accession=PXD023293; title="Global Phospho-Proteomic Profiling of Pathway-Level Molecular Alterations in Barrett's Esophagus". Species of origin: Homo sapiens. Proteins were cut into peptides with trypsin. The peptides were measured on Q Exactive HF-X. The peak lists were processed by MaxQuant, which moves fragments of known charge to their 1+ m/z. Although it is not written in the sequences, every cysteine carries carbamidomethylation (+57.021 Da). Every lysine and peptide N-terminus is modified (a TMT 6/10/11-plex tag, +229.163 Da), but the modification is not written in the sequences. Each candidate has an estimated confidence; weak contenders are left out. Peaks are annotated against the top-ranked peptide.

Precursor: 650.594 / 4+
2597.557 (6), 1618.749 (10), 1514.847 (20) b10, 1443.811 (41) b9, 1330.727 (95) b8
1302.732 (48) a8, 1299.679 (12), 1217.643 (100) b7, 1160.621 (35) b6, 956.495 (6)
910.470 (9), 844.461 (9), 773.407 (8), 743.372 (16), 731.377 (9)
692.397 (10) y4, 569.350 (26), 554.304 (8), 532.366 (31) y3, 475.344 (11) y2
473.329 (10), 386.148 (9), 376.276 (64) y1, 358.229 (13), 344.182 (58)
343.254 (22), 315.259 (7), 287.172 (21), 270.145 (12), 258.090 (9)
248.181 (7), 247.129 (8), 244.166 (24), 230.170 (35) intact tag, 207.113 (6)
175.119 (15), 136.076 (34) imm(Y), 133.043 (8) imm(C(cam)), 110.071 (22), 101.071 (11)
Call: EKEAEDGIIAYDDCGVK
Probability: 0.99
Cleavages seen: 9 of 16; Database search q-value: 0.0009; Neutral mass: 2598.347 Da; Order not fixed by the main ion series: E1-D6, Y11-D13